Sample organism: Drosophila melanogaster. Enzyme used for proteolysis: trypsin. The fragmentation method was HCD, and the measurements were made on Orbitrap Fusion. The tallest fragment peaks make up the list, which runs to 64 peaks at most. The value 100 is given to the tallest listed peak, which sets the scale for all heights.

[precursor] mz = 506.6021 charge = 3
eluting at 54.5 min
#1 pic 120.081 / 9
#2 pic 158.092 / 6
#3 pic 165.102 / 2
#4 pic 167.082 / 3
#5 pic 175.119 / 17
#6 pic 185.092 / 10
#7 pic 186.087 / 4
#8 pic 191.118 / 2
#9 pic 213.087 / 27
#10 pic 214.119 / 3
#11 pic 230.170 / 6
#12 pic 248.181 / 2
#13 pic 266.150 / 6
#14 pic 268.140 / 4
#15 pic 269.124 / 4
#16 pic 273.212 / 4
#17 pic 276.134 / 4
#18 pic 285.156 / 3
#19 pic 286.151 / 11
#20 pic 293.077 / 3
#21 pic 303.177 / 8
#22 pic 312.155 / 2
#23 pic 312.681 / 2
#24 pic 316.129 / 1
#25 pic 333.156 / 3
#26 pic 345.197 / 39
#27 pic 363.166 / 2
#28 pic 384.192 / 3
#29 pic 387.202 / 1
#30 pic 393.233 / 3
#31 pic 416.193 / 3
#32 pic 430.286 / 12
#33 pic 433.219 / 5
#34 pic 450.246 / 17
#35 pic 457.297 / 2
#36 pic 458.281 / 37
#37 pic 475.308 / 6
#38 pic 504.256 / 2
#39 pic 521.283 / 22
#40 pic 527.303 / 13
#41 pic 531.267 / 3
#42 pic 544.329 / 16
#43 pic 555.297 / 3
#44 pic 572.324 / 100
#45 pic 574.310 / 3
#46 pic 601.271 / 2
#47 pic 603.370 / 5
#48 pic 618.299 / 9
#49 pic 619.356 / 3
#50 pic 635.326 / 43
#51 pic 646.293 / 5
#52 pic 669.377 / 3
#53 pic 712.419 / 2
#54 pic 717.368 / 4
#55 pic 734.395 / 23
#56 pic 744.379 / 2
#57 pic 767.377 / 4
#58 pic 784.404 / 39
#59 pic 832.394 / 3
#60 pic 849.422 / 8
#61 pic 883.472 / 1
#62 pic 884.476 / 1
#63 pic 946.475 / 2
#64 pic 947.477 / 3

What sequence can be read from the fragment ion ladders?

For the precursor at m/z 506.6021 in charge state 3+, the neutral mass is 1516.784 Da.

y series from the C-terminal end, starting value H2O + H+ (19.018):
y1 175.119: +156.101 = R
y2 303.177: +128.058 = Q
y3 450.246: +147.069 = F
y4 521.283: +71.037 = A
y5 635.326: +114.043 = N
y6 734.395: +99.069 = V
y7 849.422: +115.027 = D
y8 946.475: +97.053 = P
MH+ - last y ion: 571.32 = a stretch that the mass alone does not identify

b series, N-terminal residue first, counted from a proton (1.007):
b1 345.197: +344.190 = D with the terminal +229.16
b2 458.281: +113.084 = L/I
b3 572.324: +114.043 = N
b4 669.377: +97.053 = P
b5 784.404: +115.027 = D
b6 883.472: +99.068 = V

The peptide in the match is [+229.1629]-DLNPDVNAFQR, at 1516.784 Da by calculation. The ladders do not distinguish L from I.

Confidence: confident
Fragment matches: 175.119: y1, 303.177: y2, 450.246: y3, 521.283: y4, 635.326: y5, 734.395: y6, 849.422: y7, 946.475: y8, 345.197: b1, 458.281: b2, 572.324: b3, 669.377: b4, 784.404: b5, 883.472: b6, 158.092: y1-NH3, 286.151: y2-NH3, 433.219: y3-NH3, 504.256: y4-NH3, 618.299: y5-NH3, 717.368: y6-NH3, 832.394: y7-NH3, 555.297: b3-NH3, 767.377: b5-NH3, 430.286: a2, 544.329: a3, 185.092: internal PD-CO, 186.087: internal NA, 213.087: internal PD, 214.119: internal VN, 276.134: internal FQ, 285.156: internal VNA, 312.155: internal PDV, 333.156: internal NAF, 120.081: imm F, 230.170: intact tag, 884.476: b6+i